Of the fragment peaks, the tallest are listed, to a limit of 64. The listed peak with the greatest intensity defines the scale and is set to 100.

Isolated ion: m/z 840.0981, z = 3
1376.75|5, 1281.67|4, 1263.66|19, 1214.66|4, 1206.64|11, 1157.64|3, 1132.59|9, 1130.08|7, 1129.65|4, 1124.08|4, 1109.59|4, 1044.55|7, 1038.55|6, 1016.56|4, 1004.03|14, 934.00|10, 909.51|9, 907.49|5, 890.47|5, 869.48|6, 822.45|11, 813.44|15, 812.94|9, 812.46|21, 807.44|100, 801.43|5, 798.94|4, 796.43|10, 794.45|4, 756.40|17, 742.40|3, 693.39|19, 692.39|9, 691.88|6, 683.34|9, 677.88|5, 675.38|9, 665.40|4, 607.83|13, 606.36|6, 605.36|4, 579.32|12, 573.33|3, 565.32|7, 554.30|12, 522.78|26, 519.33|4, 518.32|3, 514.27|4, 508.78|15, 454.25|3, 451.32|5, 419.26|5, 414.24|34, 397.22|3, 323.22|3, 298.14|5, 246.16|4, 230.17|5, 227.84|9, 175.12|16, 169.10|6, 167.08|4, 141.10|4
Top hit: [TMTpro]-REPYGHLGPAELLEAS[Phospho]PAAR [99%]
Modified residues: a TMTpro tag on the N-terminus and phosphorylation on S16; Calculated mass: 2517.2702 Da; Error: +0.9 ppm; Matched intensity: 69%; Cleavages seen: 12 of 19; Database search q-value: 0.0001; Source protein: Ribosomal oxygenase 1 (RIOX1, Q9H6W3); Position in protein: 94-113; Protein's organism: Homo sapiens; Neutral mass: 2517.272 Da; Stretches of unproven order: R1-G5, P9-A10, A15-S16, P17-A18
Peak identities: internal PA-CO at 141.10; internal PA at 169.10; y1 at 175.12; y2 at 246.16; internal PAE at 298.14; y4-NH3 at 397.22; y4 at 414.24; b5 2+ at 454.25; b6-NH3 2+ at 514.27; b6 2+ at 522.78; y6-H3PO4 at 554.30; b2-NH3 at 573.33; b7 2+ at 579.32; b8 2+ at 607.83; y7-H3PO4 at 683.34; b10 2+ at 691.88; b11 2+ at 756.40; y8-H3PO4 at 796.43; parent-H3PO4 3+ at 807.44; b12 2+ at 812.94; b12 2+ isotope at 813.44; b13 2+ at 869.48; b5-NH3 at 890.47; b5 at 907.49; y9-H3PO4 at 909.51; b14 2+ at 934.00; b16-H3PO4 2+ at 1004.03; a6 at 1016.56; y10-H3PO4 at 1038.55; b6 at 1044.55; y11-H3PO4 at 1109.59; a7 at 1129.65; b7 at 1157.64; y12-H3PO4 at 1206.64; b8 at 1214.66; y13-H3PO4 at 1263.66; y14-H3PO4 at 1376.75

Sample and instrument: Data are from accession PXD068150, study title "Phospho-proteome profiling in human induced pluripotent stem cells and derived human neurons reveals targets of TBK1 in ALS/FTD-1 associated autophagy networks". The sample material stems from Homo sapiens. Protease for the digest: trypsin. Tandem mass spectra were obtained by HCD.